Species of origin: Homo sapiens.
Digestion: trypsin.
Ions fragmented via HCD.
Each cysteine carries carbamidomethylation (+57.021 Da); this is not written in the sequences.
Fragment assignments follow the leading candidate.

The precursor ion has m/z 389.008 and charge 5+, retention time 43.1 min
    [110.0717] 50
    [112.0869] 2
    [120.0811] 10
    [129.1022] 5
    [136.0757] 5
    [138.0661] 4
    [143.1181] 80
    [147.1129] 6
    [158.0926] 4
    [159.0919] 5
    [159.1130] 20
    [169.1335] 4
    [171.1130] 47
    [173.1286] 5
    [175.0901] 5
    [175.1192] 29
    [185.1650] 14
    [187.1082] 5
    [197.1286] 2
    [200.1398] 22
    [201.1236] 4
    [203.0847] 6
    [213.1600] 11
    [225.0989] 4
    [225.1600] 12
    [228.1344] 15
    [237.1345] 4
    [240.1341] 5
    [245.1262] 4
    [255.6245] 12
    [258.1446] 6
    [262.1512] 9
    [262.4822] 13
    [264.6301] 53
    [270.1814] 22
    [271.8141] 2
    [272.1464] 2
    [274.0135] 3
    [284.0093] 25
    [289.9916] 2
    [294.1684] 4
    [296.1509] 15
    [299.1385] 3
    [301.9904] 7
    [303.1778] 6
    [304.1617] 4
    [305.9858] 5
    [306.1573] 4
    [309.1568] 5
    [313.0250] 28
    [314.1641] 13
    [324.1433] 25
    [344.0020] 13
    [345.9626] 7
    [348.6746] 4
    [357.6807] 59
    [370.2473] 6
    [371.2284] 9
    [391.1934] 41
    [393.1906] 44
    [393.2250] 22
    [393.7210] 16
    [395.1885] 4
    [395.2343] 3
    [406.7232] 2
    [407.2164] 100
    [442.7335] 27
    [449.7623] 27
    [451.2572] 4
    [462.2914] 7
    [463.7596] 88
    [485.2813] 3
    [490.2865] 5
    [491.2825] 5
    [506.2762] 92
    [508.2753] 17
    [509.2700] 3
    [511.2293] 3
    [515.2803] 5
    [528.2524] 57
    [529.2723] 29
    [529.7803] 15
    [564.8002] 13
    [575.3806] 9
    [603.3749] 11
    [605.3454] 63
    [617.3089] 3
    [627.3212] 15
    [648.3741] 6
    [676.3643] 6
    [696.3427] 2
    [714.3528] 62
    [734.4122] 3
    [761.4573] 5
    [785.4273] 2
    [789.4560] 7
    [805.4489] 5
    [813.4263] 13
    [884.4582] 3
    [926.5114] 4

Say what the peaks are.
y1	175.1192
y2	304.1617
y3	391.1934
y4	528.2524
y4^2	264.6301
y5	627.3212
y5^2	314.1641
y8	884.4582
y8^2	442.7335
b2	324.1433
b4	617.3089
b4^2	309.1568
b5	714.3528
b5^2	357.6807
b6	813.4263
b6^2	407.2164
b6^3	271.8141
b7	926.5114
b7^2	463.7596
b9^2	564.8002
y1-NH3	158.0926
y4-NH3	511.2293
y4-H2O^2	255.6245
b5-H2O	696.3427
b5-H2O^2	348.6746
a2	296.1509
a6	785.4273
int. AV-CO	143.1181
int. VS-CO	159.1130
int. PV-CO	169.1335
int. AV	171.1130
int. MA-CO	175.0901
int. VL-CO	185.1650
int. VS	187.1082
int. PV	197.1286
int. MA	203.0847
int. VL	213.1600
int. HS	225.0989
int. VH	237.1345
int. AVS-H2O	240.1341
int. AVS	258.1446
int. HR	294.1684
int. HRPV	490.2865
immonium H	110.0717
immonium R-NH3	112.0869
immonium W	159.0919

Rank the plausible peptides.
HWHRPVLMAVSVHSER (0.99)

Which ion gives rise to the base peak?
You are looking at b6^2 at m/z 407.2164, which corresponds to the first 6 residues (HWHRPV), charge 2+.